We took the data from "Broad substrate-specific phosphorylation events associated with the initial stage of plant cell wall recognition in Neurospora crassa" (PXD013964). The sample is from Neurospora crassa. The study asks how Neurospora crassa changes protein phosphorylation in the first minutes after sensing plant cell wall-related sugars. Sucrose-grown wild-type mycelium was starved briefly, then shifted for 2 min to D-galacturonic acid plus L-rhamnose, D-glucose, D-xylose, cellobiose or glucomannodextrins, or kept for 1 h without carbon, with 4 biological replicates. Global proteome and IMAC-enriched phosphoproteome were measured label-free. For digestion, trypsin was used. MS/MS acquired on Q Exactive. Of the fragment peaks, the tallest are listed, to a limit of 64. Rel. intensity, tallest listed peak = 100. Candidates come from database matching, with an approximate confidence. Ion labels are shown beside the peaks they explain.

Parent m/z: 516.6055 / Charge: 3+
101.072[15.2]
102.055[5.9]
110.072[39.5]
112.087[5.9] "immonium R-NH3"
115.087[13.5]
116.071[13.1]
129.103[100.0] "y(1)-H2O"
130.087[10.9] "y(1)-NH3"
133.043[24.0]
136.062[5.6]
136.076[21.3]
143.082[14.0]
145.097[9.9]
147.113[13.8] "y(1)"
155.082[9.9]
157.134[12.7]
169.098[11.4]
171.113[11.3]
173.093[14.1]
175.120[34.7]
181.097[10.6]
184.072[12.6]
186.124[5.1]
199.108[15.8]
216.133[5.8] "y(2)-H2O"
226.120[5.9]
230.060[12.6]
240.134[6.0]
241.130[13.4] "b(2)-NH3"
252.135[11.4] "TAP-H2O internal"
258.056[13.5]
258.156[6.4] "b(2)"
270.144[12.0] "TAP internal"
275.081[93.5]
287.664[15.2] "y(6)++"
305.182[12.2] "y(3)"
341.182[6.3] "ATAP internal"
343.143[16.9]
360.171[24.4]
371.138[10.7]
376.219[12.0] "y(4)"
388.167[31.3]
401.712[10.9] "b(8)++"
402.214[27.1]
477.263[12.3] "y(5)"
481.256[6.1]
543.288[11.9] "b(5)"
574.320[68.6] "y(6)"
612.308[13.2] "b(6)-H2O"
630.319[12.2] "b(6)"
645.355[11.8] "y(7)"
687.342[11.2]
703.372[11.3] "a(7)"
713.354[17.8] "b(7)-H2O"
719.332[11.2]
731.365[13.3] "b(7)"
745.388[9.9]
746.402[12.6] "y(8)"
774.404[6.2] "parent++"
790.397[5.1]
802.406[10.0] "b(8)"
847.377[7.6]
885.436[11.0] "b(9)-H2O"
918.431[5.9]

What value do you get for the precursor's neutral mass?
With 1.00728 as the proton mass, (m/z − 1.00728) × 3 = 1546.795 Da.

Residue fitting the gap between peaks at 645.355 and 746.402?
Spacing 101.047 -> threonine (T), residue mass 101.048.

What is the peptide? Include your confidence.
1) TRPTSSTATAPTAASK, almost certain

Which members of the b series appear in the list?
b2, b5, b6, b7 and b8.